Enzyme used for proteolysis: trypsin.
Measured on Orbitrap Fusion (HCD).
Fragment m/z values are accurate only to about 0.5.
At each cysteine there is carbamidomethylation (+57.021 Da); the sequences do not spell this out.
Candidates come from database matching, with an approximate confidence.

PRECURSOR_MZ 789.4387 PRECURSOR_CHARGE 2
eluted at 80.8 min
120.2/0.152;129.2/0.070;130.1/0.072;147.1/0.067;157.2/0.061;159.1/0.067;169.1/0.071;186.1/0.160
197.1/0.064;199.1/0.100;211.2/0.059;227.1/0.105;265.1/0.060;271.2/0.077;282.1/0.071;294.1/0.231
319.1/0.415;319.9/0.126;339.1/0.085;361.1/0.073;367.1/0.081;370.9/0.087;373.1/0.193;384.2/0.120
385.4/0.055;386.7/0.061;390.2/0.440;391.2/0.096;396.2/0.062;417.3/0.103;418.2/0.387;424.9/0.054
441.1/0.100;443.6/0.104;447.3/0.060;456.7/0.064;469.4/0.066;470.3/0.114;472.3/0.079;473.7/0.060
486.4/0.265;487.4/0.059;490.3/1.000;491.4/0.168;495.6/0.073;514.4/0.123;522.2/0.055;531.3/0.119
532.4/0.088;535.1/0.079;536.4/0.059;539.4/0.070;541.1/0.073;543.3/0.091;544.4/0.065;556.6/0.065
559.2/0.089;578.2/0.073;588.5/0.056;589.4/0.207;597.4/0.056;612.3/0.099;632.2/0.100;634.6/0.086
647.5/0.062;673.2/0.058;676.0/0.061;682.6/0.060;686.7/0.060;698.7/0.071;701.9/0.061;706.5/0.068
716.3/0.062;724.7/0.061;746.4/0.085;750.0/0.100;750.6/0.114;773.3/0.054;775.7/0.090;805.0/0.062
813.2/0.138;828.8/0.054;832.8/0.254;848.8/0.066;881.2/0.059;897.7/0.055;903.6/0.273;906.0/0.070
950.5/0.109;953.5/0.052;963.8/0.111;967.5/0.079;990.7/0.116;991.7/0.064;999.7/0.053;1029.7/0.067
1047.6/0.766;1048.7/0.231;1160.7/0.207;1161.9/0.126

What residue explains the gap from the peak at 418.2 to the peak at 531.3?
Taking the difference yields 113.1, in agreement with leucine or isoleucine (L/I), residue mass 113.1.

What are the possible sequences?
  FGNVLGSAGSVVPVFK	0.99

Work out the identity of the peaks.
147.1 [y1+], 294.1 [y2+], 490.3 [y4+], 589.4 [y5+], 775.7 [y7+], 832.8 [y8+], 903.6 [y9+], 990.7 [y10+], 1047.6 [y11+], 1160.7 [y12+], 319.1 [b3+], 418.2 [b4+], 531.3 [b5+], 588.5 [b6+], 746.4 [b8+], 129.2 [y1-H2O+], 130.1 [y1-NH3+], 472.3 [y4-H2O+], 1029.7 [y11-H2O+], 514.4 [b5-NH3+], 390.2 [a4+], 647.5 [a7+], 491.4 [y4+ iso1], 991.7 [y10+ iso1], 1048.7 [y11+ iso1], 1161.9 [y12+ iso1]

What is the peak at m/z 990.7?
m/z 990.7 is labelled y10+, which refers to the last 10 residues (SAGSVVPVFK), charge 1+.

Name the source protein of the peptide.
Polysaccharide biosynthesis protein (KEC54_11645, A0A2N9AT10), residues 457 to 472.

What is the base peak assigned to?
The ion y4+ accounts for m/z 490.3: the last 4 residues (PVFK), charge 1+.